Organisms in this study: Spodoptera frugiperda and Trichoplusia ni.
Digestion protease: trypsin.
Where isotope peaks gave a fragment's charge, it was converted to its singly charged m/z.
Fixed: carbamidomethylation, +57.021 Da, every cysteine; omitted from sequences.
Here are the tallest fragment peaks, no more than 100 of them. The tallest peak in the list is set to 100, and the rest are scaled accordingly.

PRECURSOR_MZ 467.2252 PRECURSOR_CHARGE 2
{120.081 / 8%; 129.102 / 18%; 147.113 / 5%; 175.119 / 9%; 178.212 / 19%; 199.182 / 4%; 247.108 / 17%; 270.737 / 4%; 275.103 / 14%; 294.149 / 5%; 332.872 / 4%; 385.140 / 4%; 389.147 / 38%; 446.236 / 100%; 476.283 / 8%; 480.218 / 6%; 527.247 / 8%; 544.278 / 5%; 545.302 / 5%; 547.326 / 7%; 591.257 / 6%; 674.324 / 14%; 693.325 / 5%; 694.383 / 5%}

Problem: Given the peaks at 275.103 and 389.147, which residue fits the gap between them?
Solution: Here the gap is 114.044, a match for asparagine (N) with its residue mass of 114.043.

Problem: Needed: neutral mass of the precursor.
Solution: It is 932.436 Da, since (m/z − 1.00728) × 2 gives that value.

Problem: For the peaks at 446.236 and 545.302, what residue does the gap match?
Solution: gap=99.066; residue=valine (V); residue mass=99.068

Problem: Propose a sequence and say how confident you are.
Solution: [Gln->pyro-Glu]-QYNVPSSR
Estimated probability: 95%

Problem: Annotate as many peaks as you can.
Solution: y1 at 175.119, y4 at 446.236, y5 at 545.302, b2 at 275.103, b3 at 389.147, a2 at 247.108

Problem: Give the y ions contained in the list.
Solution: y1, y4 and y5.

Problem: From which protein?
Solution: Protein polybromo-1-like isoform X1 (LOC113494716, A0A7E5VKU4, Trichoplusia ni), residues 435 to 442 (not unique: other genes encoding it, 1).

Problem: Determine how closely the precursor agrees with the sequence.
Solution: The calculated m/z comes out at 467.2249, for an error of +0.7 ppm.